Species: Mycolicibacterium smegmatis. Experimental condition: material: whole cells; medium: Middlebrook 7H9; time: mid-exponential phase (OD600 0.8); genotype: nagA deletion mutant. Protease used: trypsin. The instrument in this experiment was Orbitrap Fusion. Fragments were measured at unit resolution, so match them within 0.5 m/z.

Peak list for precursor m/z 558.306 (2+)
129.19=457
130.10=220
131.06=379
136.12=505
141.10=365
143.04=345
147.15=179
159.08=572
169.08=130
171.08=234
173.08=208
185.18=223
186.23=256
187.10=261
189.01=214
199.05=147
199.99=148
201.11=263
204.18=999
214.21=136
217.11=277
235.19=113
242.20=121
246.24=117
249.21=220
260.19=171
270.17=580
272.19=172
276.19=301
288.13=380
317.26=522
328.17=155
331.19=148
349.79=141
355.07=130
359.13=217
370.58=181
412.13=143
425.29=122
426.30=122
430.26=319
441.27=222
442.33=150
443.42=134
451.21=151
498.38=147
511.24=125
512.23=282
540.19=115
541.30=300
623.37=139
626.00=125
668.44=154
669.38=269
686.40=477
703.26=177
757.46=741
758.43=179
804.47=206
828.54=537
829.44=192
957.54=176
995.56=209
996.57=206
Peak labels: {"y1 +K": 147.15, "y2 +G": 204.18, "y3 +L": 317.26, "y6 +QQL": 686.40, "y7 +A": 757.46, "y8 +A": 828.54, "y9 +E": 957.54, "b2 +AS": 159.08, "b3 +E": 288.13, "b4 +A": 359.13, "y1-H2O": 129.19, "y2-H2O": 186.23, "y2-NH3": 187.10, "b2-H2O": 141.10, "b3-H2O": 270.17, "b5-H2O": 412.13, "b6-H2O": 540.19, "a2": 131.06, "a3": 260.19, "a4": 331.19, "b5 or y4": 430.26, "y6-NH3 or b7-NH3": 669.38, "y7 iso1": 758.43, "y8 iso1": 829.44}
Hits:
  ASEAAQQLLGK, probability 99%
Modifications: none
Formula: C47H82N14O17
Share of listed intensity explained: 53%
Bond coverage: 7 of 10
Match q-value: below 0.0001
Precursor neutral mass: 1114.597 Da